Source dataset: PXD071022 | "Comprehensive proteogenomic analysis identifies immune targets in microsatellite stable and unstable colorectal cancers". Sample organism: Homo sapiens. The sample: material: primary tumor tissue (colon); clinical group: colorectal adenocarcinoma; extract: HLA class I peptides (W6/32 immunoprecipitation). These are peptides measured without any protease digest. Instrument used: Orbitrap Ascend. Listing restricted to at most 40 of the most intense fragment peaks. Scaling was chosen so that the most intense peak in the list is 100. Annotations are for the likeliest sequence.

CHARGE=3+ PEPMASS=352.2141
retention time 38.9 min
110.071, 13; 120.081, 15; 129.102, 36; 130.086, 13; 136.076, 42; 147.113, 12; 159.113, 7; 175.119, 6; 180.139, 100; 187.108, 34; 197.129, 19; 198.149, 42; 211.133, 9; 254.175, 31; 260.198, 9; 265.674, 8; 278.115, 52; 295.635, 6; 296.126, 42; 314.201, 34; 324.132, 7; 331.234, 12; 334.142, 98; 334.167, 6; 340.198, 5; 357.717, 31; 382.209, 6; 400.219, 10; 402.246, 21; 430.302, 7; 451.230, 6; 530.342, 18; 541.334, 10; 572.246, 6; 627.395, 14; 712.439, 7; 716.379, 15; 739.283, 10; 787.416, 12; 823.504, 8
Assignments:
y1	147.113
y2	260.198
y3	331.234
y4	430.302
y7	712.439
b4	400.219
y1-H2O	129.102
y1-NH3	130.086
y5-NH3	541.334
y8-NH3	823.504
b4-H2O	382.209
a2	187.108
Peptide matches:
1. DVKGPQVALK (99%)
Formula: C47H83N13O14
Monoisotopic mass: 1053.6182 Da
Share of listed intensity explained: 19%
Cleavages seen: 6 of 9
Protein match: Neuroblast differentiation-associated protein AHNAK (AHNAK, Q09666)
Position in protein: 528-537
Organism: Homo sapiens
Neutral mass: 1053.620 Da
Order taken from the database: D1-K3, P5-Q6